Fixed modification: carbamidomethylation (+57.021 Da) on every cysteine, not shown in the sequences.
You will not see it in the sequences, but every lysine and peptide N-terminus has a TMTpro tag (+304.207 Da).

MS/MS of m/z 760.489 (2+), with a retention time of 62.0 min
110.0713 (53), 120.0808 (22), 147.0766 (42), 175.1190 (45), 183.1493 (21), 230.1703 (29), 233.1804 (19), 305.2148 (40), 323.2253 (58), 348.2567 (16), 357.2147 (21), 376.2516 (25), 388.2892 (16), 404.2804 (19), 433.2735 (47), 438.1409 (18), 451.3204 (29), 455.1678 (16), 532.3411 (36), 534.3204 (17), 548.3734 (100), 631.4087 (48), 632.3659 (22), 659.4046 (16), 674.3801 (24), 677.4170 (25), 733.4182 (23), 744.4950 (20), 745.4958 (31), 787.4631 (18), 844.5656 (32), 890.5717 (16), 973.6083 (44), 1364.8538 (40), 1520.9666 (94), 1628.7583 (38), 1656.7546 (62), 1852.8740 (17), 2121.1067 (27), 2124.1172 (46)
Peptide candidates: {"QVVLVEPK": 0.99}
PTMs: only the fixed ones; Chemical formula: C58[13C]14H124N12[15N]4O18; Calculated mass: 1518.9631 Da; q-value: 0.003; Order not fixed by the main ion series: none
Annotation: y1 451.3204; y2 548.3734; y3 677.4170; b1 433.2735; b2 532.3411; b3 631.4087; b4 744.4950; y3-H2O 659.4046; cleaved tag 305.2148

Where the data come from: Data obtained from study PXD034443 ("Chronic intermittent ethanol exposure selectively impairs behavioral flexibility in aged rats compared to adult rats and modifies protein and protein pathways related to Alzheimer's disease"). Species of origin: Rattus norvegicus. Experimental condition: material: hippocampus; time: aged (70 weeks old at start); tmt mix: ethanol gavage and water gavage rats; fraction: 8. Digestion enzyme: trypsin. Mass spectrometer: Q Exactive HF.